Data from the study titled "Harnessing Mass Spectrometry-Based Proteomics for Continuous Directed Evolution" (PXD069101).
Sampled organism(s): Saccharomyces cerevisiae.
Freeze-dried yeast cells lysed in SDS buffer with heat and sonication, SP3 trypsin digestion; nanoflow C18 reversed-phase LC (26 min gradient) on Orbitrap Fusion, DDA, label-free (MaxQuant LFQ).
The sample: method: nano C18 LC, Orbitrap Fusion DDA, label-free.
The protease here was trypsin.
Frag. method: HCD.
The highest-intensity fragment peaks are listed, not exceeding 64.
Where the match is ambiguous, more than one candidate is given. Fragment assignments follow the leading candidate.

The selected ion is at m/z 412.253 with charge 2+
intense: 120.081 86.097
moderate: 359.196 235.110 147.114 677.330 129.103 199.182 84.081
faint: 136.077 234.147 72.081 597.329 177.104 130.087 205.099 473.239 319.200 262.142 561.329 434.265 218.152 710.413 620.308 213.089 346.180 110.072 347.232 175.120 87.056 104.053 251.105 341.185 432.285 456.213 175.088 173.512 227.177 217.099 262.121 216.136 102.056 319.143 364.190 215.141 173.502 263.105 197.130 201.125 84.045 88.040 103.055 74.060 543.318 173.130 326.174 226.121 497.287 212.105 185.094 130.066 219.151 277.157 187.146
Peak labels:
y1 +K	147.114
y2 +S	234.147
y3 +I	347.232
y4 +S	434.265
y5 +Y	597.329
y6 +L	710.413
b2 +IL	227.177
y1-H2O	129.103
y1-NH3	130.087
y2-H2O	216.136
a2	199.182
internal-LYS-H2O	346.180
internal-LYS	364.190
imm. K-NH3	84.081
imm. L/I	86.097
imm. Y	136.077
Proposed sequence: ILYSISK, 99%
Molecular formula: C39H66N8O11
Calculated mass: 822.4851 Da
Matched intensity: 36%
From protein: Protein transport protein SEC31 (SEC31, P38968)
Taxon: Saccharomyces cerevisiae
Order not shown by the fragments: none